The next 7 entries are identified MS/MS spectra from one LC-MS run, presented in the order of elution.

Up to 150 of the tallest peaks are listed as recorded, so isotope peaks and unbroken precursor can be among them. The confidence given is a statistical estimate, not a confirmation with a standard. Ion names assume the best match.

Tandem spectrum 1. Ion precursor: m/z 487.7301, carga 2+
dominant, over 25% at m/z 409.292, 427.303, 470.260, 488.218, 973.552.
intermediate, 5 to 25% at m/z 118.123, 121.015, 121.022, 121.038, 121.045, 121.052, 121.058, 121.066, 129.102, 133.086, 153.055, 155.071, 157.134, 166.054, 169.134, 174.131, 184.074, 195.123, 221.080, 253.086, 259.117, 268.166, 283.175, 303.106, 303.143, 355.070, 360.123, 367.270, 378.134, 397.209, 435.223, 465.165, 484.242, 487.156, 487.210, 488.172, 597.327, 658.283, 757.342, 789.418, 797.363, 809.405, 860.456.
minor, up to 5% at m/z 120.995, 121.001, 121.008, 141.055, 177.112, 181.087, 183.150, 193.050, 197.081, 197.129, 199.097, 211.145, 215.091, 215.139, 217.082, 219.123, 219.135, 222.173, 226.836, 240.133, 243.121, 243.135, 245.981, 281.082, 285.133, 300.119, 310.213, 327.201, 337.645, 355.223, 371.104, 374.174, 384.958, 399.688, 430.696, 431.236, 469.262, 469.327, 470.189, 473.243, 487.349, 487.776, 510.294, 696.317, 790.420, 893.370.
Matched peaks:
y1: 166.054
y2: 281.082
y3: 378.134
y4: 465.165
b2: 211.145
b3: 310.213
b5: 510.294
b6: 597.327
b8: 809.405
y2-CH4SO: 217.082
y3-H2O: 360.123
a2: 183.150
Call: LPVAESPDM[Oxidation]
Assignment confidence: highly likely
Modifications: oxidation on M9
Formula: C41H67N9O16S
Monoisotopic mass: 973.4426 Da
Precursor error: +3.1 ppm
Matched intensity: 11%
Precursor neutral mass: 973.446 Da

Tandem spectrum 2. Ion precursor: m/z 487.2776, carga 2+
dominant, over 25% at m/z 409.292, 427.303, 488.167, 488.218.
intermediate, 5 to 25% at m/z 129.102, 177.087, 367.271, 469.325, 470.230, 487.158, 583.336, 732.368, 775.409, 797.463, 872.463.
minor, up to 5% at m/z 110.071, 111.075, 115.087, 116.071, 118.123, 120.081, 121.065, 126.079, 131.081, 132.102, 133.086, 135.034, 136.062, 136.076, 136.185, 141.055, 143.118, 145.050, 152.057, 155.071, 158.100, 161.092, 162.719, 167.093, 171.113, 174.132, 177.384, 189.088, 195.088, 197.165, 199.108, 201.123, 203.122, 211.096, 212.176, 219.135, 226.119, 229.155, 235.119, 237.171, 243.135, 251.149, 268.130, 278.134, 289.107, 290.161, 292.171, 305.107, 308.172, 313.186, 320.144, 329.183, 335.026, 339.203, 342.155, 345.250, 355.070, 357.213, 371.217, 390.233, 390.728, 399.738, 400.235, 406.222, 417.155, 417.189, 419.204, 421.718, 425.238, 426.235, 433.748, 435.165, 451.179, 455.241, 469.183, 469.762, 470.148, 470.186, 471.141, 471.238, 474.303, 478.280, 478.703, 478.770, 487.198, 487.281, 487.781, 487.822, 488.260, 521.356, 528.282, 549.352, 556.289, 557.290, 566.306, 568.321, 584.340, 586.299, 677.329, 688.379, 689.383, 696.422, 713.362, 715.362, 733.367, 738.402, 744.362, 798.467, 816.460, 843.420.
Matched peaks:
y2: 177.087
y3: 278.134
y5: 528.282
y7: 732.368
b5: 583.336
b5²⁺: 292.171
b6: 696.422
b7: 797.463
b5-NH3: 566.306
b7-H2O²⁺: 390.233
b7-NH3²⁺: 390.728
b8-H2O²⁺: 433.748
parent²⁺: 487.281
Imm-H: 110.071
Imm-F: 120.081
Imm-H 13C: 111.075
b5 13C: 584.340
y7 13C: 733.367
b7 13C: 798.467
Call: KLFGHLTSA
Assignment confidence: highly likely
Modifications: none
Formula: C45H72N12O12
Monoisotopic mass: 972.5393 Da
Precursor error: +1.4 ppm
Matched intensity: 11%
Precursor neutral mass: 972.541 Da

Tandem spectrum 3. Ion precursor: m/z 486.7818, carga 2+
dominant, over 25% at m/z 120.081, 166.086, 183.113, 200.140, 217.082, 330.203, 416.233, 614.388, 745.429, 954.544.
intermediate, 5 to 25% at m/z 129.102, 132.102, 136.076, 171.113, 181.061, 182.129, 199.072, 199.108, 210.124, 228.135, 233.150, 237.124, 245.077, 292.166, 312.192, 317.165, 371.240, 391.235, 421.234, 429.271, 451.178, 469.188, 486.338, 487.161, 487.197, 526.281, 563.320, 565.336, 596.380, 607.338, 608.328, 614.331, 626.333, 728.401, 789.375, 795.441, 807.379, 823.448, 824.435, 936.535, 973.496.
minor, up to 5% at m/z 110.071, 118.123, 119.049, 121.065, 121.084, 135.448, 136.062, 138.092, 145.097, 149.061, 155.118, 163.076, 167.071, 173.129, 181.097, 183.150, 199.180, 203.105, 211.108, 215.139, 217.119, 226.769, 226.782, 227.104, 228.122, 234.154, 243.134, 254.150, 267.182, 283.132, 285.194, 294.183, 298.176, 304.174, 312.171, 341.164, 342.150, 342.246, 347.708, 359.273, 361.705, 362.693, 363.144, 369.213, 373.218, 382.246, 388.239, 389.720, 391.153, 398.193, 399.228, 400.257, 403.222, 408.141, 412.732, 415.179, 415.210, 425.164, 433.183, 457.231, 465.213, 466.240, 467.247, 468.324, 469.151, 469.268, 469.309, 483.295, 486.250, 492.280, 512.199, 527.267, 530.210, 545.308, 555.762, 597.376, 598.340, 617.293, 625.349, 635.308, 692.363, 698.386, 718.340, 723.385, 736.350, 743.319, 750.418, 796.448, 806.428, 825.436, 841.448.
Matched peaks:
y1: 132.102
y2: 233.150
y3: 330.203
y4: 429.271
y6: 614.388
y7: 745.429
y7²⁺: 373.218
b2: 228.135
b8²⁺: 421.234
y2-H2O: 215.139
y3-H2O: 312.192
y6-H2O: 596.380
y7-NH3: 728.401
b2-H2O: 210.124
b2-NH3: 211.108
b3-H2O: 341.164
b3-NH3: 342.150
b5-H2O: 526.281
b5-NH3: 527.267
b6-H2O: 625.349
b6-NH3: 626.333
b7-NH3: 723.385
b7-H2O²⁺: 361.705
b8-H2O: 823.448
b8-NH3: 824.435
a2: 200.140
int(GKV): 285.194
int(VPT): 298.176
int(MGK): 317.165
int(GKVP): 382.246
int(VMGK): 416.233
y2 13C: 234.154
b8-NH3 13C: 825.436
Call: QVMGKVPTI
Assignment confidence: almost certain
Modifications: none
Formula: C43H77N11O12S
Monoisotopic mass: 971.5474 Da
Precursor error: +1.7 ppm
Matched intensity: 35%
Precursor neutral mass: 971.549 Da
Likely co-fragmented peptide: DEYKVTAF [z=2] - y1 166.086, y2 237.124, b2 245.077, b3 408.141, y5 565.336, b5 635.308, b6 736.350

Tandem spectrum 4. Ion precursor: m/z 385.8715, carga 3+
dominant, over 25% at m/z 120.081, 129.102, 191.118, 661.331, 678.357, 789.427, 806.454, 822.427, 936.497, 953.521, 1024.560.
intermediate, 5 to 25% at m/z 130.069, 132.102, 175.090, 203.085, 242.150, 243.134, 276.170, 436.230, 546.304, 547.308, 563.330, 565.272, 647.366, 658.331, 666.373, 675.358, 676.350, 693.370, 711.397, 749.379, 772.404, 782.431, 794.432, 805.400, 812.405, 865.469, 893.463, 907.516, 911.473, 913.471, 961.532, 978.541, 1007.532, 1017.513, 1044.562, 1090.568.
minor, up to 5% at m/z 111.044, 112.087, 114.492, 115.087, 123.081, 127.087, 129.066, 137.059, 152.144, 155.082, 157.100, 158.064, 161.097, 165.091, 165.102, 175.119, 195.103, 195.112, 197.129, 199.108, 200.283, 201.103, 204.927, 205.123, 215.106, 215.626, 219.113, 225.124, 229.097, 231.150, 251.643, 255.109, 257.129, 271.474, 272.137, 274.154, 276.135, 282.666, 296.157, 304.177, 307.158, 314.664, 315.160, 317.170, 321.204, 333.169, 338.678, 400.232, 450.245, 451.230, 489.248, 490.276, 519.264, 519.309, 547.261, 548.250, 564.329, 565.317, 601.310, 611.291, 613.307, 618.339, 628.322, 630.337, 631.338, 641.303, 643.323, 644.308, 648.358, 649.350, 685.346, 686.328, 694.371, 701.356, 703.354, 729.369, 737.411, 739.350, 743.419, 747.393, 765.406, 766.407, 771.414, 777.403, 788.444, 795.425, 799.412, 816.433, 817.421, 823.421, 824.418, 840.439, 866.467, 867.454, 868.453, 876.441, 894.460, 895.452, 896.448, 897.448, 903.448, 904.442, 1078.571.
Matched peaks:
y1: 132.102
y4: 563.330
y5: 678.357
y6: 806.454
y7: 953.521
y8: 1024.560
b2: 203.085
b6: 749.379
b7: 896.448
y2-H2O: 242.150
y2-NH3: 243.134
y4-NH3: 546.304
y5-NH3: 661.331
y6-H2O: 788.444
y6-NH3: 789.427
y7-NH3: 936.497
y8-NH3: 1007.532
a2: 175.090
a7: 868.453
int(AF-CO): 191.118
int(AF): 219.113
int(DR): 272.137
int(FQ): 276.135
int(FK): 276.170
int(RF): 304.177
int(KDR): 400.232
int(DRFQ): 547.261
Imm-R-NH3: 112.087
Imm-F: 120.081
y4-NH3 13C: 547.308
y4 13C: 564.329
b7 13C: 897.448
Call: MAFKDRFQL
Assignment confidence: almost certain
Modifications: none
Formula: C53H82N14O13S
Monoisotopic mass: 1154.5906 Da
Precursor error: +1.7 ppm
Matched intensity: 56%
Precursor neutral mass: 1154.593 Da

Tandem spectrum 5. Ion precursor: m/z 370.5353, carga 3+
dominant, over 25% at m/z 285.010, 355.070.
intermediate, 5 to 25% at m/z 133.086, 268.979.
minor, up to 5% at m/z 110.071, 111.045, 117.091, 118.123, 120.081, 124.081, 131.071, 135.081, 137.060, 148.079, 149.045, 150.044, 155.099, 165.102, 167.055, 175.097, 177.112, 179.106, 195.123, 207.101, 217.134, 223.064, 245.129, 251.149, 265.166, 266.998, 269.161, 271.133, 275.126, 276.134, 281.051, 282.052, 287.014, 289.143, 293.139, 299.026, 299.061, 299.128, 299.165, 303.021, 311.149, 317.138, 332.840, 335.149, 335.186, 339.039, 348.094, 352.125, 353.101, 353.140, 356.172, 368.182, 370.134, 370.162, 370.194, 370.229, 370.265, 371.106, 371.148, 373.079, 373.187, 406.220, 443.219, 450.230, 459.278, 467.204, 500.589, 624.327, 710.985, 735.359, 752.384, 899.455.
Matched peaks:
y2: 269.161
y3: 406.220
y5: 624.327
y6: 752.384
y7: 899.455
y7²⁺: 450.230
y8³⁺: 332.840
y2-H2O: 251.149
y6-NH3: 735.359
y6-NH3²⁺: 368.182
Imm-H: 110.071
Imm-F: 120.081
Call: LPFQFAHHL
Assignment confidence: highly likely
Modifications: none
Formula: C55H76N14O11
Monoisotopic mass: 1108.5818 Da
Precursor error: +2.0 ppm
Matched intensity: 6%
Precursor neutral mass: 1108.584 Da

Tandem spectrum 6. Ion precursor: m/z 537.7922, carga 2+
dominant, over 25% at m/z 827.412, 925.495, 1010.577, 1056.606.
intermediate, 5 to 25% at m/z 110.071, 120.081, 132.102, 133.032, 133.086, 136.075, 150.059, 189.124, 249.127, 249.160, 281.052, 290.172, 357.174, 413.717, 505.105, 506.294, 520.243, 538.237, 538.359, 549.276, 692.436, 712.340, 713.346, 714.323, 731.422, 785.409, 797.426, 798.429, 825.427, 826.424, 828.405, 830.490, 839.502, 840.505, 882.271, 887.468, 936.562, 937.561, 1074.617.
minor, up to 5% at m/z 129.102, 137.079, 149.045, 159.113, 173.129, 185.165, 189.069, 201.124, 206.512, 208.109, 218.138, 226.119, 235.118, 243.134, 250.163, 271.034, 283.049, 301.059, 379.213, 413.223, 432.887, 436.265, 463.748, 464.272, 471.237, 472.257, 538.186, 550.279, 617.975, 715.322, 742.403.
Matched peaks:
y1: 132.102
y2: 189.124
y3: 290.172
y6: 731.422
y7: 830.490
y8²⁺: 464.272
b6: 785.409
b4-CH4SO: 436.265
Call: M[Oxidation]PVRWVTGL
Assignment confidence: highly likely
Modifications: oxidation on M1
Formula: C49H79N13O12S
Monoisotopic mass: 1073.5692 Da
Precursor error: +0.6 ppm
Matched intensity: 9%
Precursor neutral mass: 1073.570 Da

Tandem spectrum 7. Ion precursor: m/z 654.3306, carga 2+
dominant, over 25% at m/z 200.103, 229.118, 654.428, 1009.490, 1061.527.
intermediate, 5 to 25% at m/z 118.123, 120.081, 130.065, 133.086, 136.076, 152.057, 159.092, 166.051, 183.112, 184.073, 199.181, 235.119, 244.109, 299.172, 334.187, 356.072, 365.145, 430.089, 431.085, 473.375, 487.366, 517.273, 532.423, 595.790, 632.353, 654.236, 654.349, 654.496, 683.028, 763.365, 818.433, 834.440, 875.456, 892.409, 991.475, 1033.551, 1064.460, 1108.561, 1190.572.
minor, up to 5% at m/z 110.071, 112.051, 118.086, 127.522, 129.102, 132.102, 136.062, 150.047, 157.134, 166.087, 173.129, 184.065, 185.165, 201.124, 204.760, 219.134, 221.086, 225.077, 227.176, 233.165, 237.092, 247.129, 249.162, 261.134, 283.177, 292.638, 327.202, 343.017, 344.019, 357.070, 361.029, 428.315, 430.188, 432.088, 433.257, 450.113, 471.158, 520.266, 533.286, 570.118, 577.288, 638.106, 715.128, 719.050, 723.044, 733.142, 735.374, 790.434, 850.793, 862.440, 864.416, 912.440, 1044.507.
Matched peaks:
y1: 118.086
y2: 247.129
y7: 912.440
y8: 1009.490
y9: 1108.561
b2: 200.103
b3: 299.172
b5: 533.286
b6: 632.353
b7: 818.433
b8: 875.456
b9: 1061.527
b10: 1190.572
b10²⁺: 595.790
y2-H2O: 229.118
y8-H2O: 991.475
b9-NH3: 1044.507
a7: 790.434
int(VPH): 334.187
int(WGW): 430.188
int(VPHV): 433.257
int(PHVW): 520.266
int(PHVWG): 577.288
int(PHVWGW): 763.365
Imm-H: 110.071
Imm-W: 159.092
Call: AQVPHVWGWEV
Assignment confidence: almost certain
Modifications: none
Formula: C63H86N16O15
Monoisotopic mass: 1306.6459 Da
Precursor error: +0.6 ppm
Matched intensity: 37%
Precursor neutral mass: 1306.647 Da

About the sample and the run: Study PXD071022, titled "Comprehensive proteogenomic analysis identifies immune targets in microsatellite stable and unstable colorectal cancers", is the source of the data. Sampled organism(s): Homo sapiens. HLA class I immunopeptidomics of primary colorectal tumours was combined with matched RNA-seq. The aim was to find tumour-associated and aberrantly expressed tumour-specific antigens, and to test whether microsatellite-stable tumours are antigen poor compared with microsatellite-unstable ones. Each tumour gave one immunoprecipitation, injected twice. Sample details: material: primary tumor tissue (rectum); clinical group: rectum adenocarcinoma; extract: HLA class I peptides (W6/32 immunoprecipitation). Enzyme field: none; sample not digested. Run on Orbitrap Ascend.